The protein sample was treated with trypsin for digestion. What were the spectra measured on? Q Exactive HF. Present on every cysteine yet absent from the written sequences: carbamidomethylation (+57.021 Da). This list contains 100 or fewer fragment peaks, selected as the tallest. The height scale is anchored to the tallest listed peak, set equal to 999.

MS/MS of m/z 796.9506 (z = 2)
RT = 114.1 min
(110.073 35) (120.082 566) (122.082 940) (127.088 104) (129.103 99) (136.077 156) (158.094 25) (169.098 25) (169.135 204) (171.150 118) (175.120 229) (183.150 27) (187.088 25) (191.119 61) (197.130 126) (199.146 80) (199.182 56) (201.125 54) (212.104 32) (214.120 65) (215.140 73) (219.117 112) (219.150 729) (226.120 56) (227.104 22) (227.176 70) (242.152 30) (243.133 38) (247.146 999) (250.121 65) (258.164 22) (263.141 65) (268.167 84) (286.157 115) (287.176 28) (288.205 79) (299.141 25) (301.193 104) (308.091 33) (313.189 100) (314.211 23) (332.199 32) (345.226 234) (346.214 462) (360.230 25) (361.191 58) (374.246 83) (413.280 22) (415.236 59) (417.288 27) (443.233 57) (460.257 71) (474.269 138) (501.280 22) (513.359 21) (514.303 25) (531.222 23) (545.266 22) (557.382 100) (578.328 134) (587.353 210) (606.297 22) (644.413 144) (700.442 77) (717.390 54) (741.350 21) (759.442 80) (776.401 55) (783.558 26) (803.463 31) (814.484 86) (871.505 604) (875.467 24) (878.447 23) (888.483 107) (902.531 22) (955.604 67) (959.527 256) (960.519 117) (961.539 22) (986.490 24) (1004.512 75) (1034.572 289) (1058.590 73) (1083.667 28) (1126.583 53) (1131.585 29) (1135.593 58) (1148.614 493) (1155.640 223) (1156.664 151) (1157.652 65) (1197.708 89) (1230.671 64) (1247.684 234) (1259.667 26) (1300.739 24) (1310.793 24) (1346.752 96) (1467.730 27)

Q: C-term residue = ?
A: It is arginine (R).

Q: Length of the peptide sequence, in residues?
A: The peptide is 14 residues long.

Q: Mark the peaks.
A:
- 247.146: b2
- 219.150: a2
- 871.505: y8
- 120.082: F immonium
- 1148.614: y10
- 346.214: b3
- 1034.572: y9
- 345.226: y3
- 1247.684: y11
- 175.120: y1
- 587.353: y5
- 136.077: Y immonium
- 474.269: y4
- 171.150: internal VV-CO
- 313.189: internal VVN
- 1346.752: y12
- 814.484: y7
- 199.146: internal VV
- 288.205: y2
- 700.442: y6
- 215.140: internal LE-CO
- 227.176: internal IL
- 214.120: internal VN
- 1230.671: b11-H2O
- 199.182: internal IL-CO
- 243.133: internal LE
- 1131.585: y10-NH3
- 158.094: y1-NH3

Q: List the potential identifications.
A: FVVVNYGNILEGLR
Match confidence: 99%
Further peaks fit a co-eluting peptide: AFIQSTQVELLPVAEDSGLVLR/3 at m/z 795.78, with b3 332.199, b4 460.257, y5 557.382, y6 644.413, y7 759.442, b7 776.401, b8 875.467, y8 888.483, y9 959.527, b9 1004.512, y10 1058.590, y11 1155.640